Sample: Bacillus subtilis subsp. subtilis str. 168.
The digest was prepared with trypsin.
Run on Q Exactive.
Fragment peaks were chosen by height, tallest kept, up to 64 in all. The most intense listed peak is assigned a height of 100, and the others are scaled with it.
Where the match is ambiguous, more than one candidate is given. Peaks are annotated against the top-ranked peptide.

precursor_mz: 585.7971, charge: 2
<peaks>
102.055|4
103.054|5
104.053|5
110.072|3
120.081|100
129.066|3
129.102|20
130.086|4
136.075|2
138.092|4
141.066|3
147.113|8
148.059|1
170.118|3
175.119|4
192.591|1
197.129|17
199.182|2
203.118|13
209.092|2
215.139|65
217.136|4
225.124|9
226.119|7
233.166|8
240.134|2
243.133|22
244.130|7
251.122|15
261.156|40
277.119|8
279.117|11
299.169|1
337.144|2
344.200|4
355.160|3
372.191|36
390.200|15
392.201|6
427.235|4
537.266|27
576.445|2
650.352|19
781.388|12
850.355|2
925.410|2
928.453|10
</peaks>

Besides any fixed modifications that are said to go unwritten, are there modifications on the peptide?
No, none.

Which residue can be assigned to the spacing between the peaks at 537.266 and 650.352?
The gap comes to 113.086. The residue that fits is leucine or isoleucine (L/I), residue mass 113.084.

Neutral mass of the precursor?
(m/z − 1.00728) × 2 = 1169.580 Da.

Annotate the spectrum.
102.055: a1 | 104.053: imm. M | 120.081: imm. F | 129.102: y1-H2O | 130.086: y1-NH3 | 147.113: y1 | 215.139: a2 | 225.124: b2-H2O | 243.133: b2 | 244.130: y2-NH3 | 251.122: int FM-CO | 261.156: y2 | 277.119: int FE | 279.117: int FM | 372.191: b3-H2O | 390.200: b3 | 392.201: int LFM | 537.266: y4 | 650.352: y5 | 781.388: b6 | 928.453: y7

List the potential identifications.
ELFMLFENK (confidence 99%)